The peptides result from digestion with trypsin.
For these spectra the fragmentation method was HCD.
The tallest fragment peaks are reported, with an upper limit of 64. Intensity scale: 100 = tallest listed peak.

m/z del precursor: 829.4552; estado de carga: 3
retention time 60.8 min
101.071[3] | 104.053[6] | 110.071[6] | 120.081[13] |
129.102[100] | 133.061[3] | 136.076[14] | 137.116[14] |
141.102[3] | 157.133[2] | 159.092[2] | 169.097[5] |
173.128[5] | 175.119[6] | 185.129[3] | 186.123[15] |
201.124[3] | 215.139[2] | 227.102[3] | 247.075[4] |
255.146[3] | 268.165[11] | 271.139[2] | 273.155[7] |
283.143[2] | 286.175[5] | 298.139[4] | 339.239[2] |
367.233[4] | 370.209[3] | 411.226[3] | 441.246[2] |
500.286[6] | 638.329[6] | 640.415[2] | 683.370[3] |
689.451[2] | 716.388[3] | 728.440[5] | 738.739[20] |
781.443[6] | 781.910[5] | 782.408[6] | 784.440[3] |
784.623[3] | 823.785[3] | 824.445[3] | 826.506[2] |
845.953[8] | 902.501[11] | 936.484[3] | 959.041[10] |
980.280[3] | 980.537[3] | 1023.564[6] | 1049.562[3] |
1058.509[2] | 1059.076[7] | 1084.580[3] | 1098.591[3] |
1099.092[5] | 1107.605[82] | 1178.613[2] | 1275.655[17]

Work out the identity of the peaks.
175.119 [y1 +R], 728.440 [y7], 500.286 [y9++ +RD], 716.388 [y13++], 781.910 [y14++ +M], 845.953 [y15++ +K], 902.501 [y16++ +L], 959.041 [y17++ +L], 1023.564 [y18++ +E], 1059.076 [y19++ +A], 1107.605 [y20++ +P], 738.739 [y20+++], 781.443 [y21+++ +K], 273.155 [b3 +SGK], 370.209 [b4 +P], 441.246 [b5 +A], 683.370 [b7 +EL], 1099.092 [y20-NH3++], 255.146 [b3-H2O], 1098.591 [b21-NH3++], 823.785 [parent-NH3+++], 271.139 [AQA internal], 298.139 [PAE internal], 411.226 [PAEL internal], 101.071 [Imm-Q], 104.053 [Imm-M], 120.081 [Imm-F], 782.408 [y14++ 13C]

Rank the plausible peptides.
SGKPAELLKMFGIDRDAIAQAVR (prob. 99%)